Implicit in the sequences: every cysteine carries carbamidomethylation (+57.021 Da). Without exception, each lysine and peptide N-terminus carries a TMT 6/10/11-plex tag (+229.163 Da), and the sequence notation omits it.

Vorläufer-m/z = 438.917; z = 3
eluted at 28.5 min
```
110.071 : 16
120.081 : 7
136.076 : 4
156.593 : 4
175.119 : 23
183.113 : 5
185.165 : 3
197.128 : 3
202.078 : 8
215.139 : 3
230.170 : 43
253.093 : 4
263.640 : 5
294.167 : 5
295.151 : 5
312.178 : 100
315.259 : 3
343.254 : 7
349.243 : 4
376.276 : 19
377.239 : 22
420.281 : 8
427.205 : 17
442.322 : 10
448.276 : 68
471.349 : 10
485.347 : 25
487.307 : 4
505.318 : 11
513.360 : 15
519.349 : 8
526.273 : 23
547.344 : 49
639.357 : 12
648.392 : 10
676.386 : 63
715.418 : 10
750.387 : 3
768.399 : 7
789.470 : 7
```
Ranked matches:
1) FAVEIVDHR	99%
Chemical formula: C57[13C]4H96N15[15N]O16
Theoretical neutral mass: 1313.7295 Da
Share of listed intensity explained: 79%
Neutral mass: 1313.729 Da
Termini: one end was not made by the enzyme
Residues whose order the peaks leave open: none
Labelled peaks: [(175.119, "y1 +R"), (312.178, "y2 +H"), (156.593, "y2 2+"), (427.205, "y3 +D"), (526.273, "y4 +V"), (263.640, "y4 2+"), (639.357, "y5 +I"), (768.399, "y6 +E"), (377.239, "b1 +F"), (448.276, "b2 +A"), (547.344, "b3 +V"), (676.386, "b4 +E"), (789.470, "b5 +I"), (294.167, "y2-H2O"), (295.151, "y2-NH3"), (750.387, "y6-H2O"), (349.243, "a1"), (420.281, "a2"), (519.349, "a3"), (648.392, "a4"), (253.093, "DH internal"), (110.071, "H immonium"), (120.081, "F immonium"), (230.170, "cleaved tag")]

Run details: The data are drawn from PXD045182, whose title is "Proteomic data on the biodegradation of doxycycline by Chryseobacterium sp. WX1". Origin (species): Chryseobacterium sp. P567. Sample details: strain: WX1; material: cells; time: 24 h; medium: doxycycline degradation medium. Protease: trypsin. The instrument in this experiment was Orbitrap Exploris 480; ions were fragmented by HCD.